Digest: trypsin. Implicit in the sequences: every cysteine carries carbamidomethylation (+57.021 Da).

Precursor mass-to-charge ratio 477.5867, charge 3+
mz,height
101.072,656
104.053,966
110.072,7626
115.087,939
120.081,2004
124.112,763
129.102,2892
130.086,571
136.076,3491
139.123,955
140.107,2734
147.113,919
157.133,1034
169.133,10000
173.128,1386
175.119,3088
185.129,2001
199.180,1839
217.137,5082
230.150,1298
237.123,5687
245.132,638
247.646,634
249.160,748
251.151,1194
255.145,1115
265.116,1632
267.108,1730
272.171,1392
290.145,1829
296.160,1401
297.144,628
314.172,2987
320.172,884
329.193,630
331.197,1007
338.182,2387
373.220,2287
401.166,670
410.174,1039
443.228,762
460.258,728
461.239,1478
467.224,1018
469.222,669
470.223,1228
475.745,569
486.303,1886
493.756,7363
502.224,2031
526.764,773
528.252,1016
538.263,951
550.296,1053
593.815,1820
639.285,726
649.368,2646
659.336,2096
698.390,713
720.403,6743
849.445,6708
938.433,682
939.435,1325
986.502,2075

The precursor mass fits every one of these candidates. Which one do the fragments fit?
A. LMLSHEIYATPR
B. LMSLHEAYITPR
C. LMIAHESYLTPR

Choice B, LMSLHEAYITPR. Matches among the b and y ions: 10 for A, 13 for B and 8 for C.

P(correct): 0.99
Peak annotations: 110.072 [imm H] | 493.756 [y8^2] | 720.403 [y6] | 849.445 [y7] | 217.137 [a2] | 136.076 [imm Y] | 175.119 [y1] | 649.368 [y5] | 338.182 [SLH internal] | 373.220 [y3] | 659.336 [y11^2] | 986.502 [y8] | 486.303 [y4] | 593.815 [y10^2] | 267.108 [HE internal] | 272.171 [y2] | 251.151 [LH internal] | 255.145 [y2-NH3] | 550.296 [y9^2] | 467.224 [SLHE internal] | 104.053 [imm M] | 320.172 [SLH-H2O internal] | 469.222 [MSLH internal] | 245.132 [b2]